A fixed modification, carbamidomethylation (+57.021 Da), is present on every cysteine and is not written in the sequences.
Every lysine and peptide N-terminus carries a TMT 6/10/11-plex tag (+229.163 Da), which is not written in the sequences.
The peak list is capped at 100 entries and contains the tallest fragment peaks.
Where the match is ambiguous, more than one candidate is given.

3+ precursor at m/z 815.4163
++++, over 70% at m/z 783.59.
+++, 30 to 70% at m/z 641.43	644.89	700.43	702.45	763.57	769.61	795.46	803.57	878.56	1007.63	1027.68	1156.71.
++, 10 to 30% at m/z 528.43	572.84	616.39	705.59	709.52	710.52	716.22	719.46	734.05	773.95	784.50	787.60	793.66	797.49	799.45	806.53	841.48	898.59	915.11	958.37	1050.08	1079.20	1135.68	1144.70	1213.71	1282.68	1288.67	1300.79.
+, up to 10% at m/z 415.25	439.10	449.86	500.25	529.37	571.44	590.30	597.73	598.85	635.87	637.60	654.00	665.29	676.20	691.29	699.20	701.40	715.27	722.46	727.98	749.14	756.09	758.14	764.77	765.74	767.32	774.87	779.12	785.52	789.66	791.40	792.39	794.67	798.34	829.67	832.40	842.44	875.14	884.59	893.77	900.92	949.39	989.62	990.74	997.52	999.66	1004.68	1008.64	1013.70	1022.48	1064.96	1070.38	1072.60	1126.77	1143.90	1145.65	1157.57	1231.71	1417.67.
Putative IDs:
- ANLLQEEEGSHEDFSQLLR (prob. 99%)
PTMs: only the fixed ones
Share of listed intensity explained: 52%
Cleavages seen: 17 of 18
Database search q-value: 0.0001
From protein: Nesprin-3 (SYNE3, Q6ZMZ3)
Protein positions: 793-811
Observed mass: 2443.227 Da
Residues whose order the peaks leave open: S15-Q16
Marked peaks:
y6	763.57
y7	878.56
y8	1007.63
y9	1144.70
y9(2+)	572.84
y10	1231.71
y11	1288.67
y11(2+)	644.89
y12	1417.67
y12(2+)	709.52
y13(2+)	773.95
y18(2+)	1072.60
b2	415.25
b3	528.43
b4	641.43
b5	769.61
b6	898.59
b7	1027.68
b8	1156.71
b9	1213.71
b10	1300.79
b11(2+)	719.46
b13(2+)	841.48
b14(2+)	915.11
b16(2+)	1022.48
b17(2+)	1079.20
b18(2+)	1135.68
y8-18	989.62
y11-18(2+)	635.87
y12-18(2+)	700.43
a7	999.66
y5 or y10(2+)	616.39
y8-18+i	990.74
y8+i	1008.64
y9+i	1145.65
b8+i	1157.57

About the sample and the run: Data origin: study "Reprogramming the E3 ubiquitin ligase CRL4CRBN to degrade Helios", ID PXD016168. The analysed material came from Homo sapiens. Conditions of this sample: run type: fraction series; strain: Jurkat; material: cells; health: T-cell acute lymphoblastic leukemia cell line; time: 4 hours; tmt channels: vehicle (DMSO) x3, ALV1 1 µM, ALV2 1 µM; fraction: 19. The protease here was trypsin. MS instrument: Orbitrap Fusion Lumos | fragmentation: CID. Fragments were measured at unit resolution, so match them within 0.5 m/z.